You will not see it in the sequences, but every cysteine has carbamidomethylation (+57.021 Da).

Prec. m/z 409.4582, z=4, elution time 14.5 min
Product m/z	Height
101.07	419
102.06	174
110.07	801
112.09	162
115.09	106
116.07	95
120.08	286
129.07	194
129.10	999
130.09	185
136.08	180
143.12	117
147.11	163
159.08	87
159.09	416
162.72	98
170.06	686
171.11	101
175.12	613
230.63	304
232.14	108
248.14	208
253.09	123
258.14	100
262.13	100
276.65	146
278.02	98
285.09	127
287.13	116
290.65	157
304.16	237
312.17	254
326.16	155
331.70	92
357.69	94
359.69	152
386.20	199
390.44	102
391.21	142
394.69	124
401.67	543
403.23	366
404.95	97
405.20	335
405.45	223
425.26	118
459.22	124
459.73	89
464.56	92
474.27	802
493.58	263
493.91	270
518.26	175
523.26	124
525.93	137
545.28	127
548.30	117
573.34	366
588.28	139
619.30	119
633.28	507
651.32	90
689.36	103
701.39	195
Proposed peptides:
1. RSFGNRVENDRER (0.99)
Modified residues: none | Chemical formula: C65H107N27O23 | Precursor mass error: +0.2 ppm | Intensity explained: 26% | From protein: SR-related and CTD-associated factor 4 (SCAF4, O95104) | Location: 1003-1015
Fragment assignments:
m/z 175.12: y1
m/z 304.16: y2
m/z 230.63: y3++
m/z 459.22: y7++
m/z 464.56: y11+++
m/z 493.58: y12+++
m/z 391.21: b3
m/z 359.69: b6++
m/z 588.28: b10++
m/z 287.13: y2-NH3
m/z 404.95: prec-H2O++++
m/z 405.20: prec-NH3++++
m/z 102.06: immonium E
m/z 112.09: immonium R-NH3
m/z 120.08: immonium F
m/z 405.45: prec-NH3++++ isotope
m/z 493.91: y12+++ isotope

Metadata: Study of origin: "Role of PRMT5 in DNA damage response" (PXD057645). Derived from Homo sapiens. The study examines PRMT5, a symmetric arginine dimethyltransferase, and its interacting nuclear and mitochondrial proteins in human cells, and evaluates arginine methylation of these partners. The sample: treatment: untreated. Protein digestion was performed with trypsin. Mass spectrometer Orbitrap Exploris 240, fragmentation HCD.